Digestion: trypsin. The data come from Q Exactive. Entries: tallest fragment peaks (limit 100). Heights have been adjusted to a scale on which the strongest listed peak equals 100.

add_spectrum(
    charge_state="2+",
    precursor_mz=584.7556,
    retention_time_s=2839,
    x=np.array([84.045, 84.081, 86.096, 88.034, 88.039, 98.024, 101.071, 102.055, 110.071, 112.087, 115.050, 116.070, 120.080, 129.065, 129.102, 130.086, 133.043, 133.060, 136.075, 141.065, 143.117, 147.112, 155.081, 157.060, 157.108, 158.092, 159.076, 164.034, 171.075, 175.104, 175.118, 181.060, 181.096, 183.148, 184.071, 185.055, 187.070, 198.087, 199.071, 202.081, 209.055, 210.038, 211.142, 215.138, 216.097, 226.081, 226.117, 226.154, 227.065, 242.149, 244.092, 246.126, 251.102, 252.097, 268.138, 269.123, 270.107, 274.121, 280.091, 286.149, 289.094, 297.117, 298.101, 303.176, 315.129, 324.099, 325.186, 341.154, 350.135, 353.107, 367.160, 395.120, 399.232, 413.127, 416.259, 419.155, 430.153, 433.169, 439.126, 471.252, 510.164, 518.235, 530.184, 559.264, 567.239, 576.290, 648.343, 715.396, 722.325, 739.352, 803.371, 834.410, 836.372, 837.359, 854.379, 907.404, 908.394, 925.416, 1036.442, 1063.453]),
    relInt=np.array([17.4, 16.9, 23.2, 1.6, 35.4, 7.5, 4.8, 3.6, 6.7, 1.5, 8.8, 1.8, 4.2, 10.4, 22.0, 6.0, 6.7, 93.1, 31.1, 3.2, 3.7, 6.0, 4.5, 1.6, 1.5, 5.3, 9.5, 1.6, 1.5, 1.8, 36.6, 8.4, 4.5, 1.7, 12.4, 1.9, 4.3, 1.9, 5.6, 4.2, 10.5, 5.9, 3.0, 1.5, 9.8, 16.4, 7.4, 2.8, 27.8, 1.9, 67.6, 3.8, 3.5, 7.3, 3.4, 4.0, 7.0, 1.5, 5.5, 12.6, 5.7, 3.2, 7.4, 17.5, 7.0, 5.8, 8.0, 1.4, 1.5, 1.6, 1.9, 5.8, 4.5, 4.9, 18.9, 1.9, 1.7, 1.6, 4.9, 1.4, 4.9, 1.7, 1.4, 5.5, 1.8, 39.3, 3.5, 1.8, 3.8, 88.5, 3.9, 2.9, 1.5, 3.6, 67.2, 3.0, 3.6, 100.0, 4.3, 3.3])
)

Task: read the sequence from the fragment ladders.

The 2+ precursor at m/z 584.7556 corresponds to a neutral mass of 1167.497 Da.

In the y series, reading runs from the C-terminus and begins at water plus a proton (19.018):
y1 175.118: +156.100 = R
y2 303.176: +128.058 = Q
y3 416.259: +113.083 = L/I
y4 576.290: +160.031 = C(+57.02)
y5 739.352: +163.062 = Y
y6 854.379: +115.027 = D
y7 925.416: +71.037 = A
The whole peptide (MH+) lies 243.09 above the last y ion, matching a gap consistent with D + Q, or E + N, or G + W

b series read N-terminus first; origin at a proton (1.007):
b2 244.092: +243.085 = a gap consistent with D + Q, or E + N, or G + W
b3 315.129: +71.037 = A
b4 430.153: +115.024 = D

Combined: [243.085]ADYC(cam)LQR. These steps give only the mass of each gap. Any L could be I.

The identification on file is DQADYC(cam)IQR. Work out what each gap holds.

- DQ: calculated 243.086, observed 243.085
The peptide's calculated mass is 1167.498 Da.

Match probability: 99%
Peak identities: y(1) 175.12 | y(2) 303.18 | y(3) 416.26 | y(4) 576.29 | y(5) 739.35 | y(6) 854.38 | y(7) 925.42 | b(2) 244.09 | b(3) 315.13 | b(4) 430.15 | y(1)-H2O 157.11 | y(1)-NH3 158.09 | y(2)-NH3 286.15 | y(3)-NH3 399.23 | y(4)-NH3 559.26 | y(5)-NH3 722.33 | y(6)-H2O 836.37 | y(6)-NH3 837.36 | y(7)-H2O 907.40 | y(7)-NH3 908.39 | y(8)-NH3 1036.44 | y(8)-H2O(2+) 518.24 | b(2)-H2O 226.08 | b(2)-NH3 227.07 | b(3)-H2O 297.12 | b(3)-NH3 298.10 | b(4)-NH3 413.13 | a(1) 88.04 | a(2) 216.10 | int. AD-CO 159.08 | int. AD 187.07 | int. IQ 242.15 | int. C(cam)I-CO 246.13 | int. C(cam)I 274.12 | int. YC(cam) 324.10 | int. ADY 350.14 | int. DYC(cam) 439.13 | int. ADYC(cam) 510.16 | Imm-Q-NH3 84.05 | Imm-L/I 86.10 | Imm-Q 101.07 | Imm-R-NH3 112.09 | Imm-C(cam) 133.04 | Imm-Y 136.08